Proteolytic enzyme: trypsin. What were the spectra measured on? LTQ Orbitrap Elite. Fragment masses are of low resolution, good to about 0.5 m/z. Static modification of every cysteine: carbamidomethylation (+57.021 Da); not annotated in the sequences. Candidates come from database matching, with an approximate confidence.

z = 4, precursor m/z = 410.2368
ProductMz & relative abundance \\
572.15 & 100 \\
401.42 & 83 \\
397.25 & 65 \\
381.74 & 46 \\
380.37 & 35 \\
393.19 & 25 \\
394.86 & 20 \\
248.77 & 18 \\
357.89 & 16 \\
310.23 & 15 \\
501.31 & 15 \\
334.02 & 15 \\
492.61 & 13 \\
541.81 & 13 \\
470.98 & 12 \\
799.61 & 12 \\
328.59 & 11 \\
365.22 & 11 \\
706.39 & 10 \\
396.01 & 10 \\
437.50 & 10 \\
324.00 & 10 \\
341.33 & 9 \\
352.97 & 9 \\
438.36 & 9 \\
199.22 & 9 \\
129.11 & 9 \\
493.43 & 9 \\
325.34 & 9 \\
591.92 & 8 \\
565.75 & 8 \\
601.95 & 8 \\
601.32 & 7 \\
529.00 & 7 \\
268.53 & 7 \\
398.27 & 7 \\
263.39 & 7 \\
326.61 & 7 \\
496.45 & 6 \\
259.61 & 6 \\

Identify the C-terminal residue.
That is lysine (K).

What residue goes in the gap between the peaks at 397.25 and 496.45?
A residue mass of 99.07, that of valine (V), matches the observed gap of 99.20.

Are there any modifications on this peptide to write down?
None to report.

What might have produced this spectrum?
VKLPPLHELDVSYK (almost certain, 99%)

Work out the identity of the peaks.
129.11 y1-H2O; 199.22 y3++; 248.77 y4++; 268.53 b5++; 310.23 y2; 341.33 b3; 381.74 b10+++; 393.19 b7++; 397.25 y3; 398.27 y3 isotope; 496.45 y4; 572.15 b10++; 591.92 y10-H2O++; 601.32 y10++

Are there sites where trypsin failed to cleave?
The missed-cleavage count is 1, with no cut after K2.

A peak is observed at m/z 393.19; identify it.
What appears at m/z 393.19 is b7++, namely the first 7 residues (VKLPPLH), charge 2+.

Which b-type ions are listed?
b3, b5, b7 and b10.

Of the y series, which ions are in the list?
y2, y3, y4 and y10.